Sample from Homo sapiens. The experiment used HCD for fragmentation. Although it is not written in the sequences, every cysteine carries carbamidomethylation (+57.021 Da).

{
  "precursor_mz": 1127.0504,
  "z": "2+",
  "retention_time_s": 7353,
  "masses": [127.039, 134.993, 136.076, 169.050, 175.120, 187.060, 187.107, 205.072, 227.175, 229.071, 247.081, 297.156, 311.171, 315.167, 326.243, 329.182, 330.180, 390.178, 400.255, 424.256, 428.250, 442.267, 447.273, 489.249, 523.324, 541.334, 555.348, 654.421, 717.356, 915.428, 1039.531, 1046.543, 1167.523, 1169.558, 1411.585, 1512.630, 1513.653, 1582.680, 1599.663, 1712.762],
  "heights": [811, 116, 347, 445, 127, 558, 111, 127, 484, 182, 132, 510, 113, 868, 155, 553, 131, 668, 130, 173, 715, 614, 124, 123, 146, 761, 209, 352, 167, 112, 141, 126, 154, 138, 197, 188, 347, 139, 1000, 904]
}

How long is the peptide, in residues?
It has 20 residues.

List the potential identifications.
VSQLLLSTDESTFDDIVHSF - secure

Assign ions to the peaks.
- 187.107: b2
- 227.175: internal LL
- 297.156: b3-H2O
- 311.171: internal SQL-H2O
- 315.167: b3
- 329.182: internal SQL
- 390.178: y3
- 400.255: a4
- 428.250: b4
- 442.267: internal SQLL
- 489.249: y4
- 523.324: b5-H2O
- 541.334: b5
- 654.421: b6
- 717.356: y6
- 1167.523: y10
- 1411.585: y12
- 1512.630: y13
- 1599.663: y14
- 1712.762: y15

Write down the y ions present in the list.
y3, y4, y6, y10, y12, y13, y14 and y15.

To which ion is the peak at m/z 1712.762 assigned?
The ion observed at m/z 1712.762 is y15. It represents the last 15 residues (LSTDESTFDDIVHSF), charge 1+.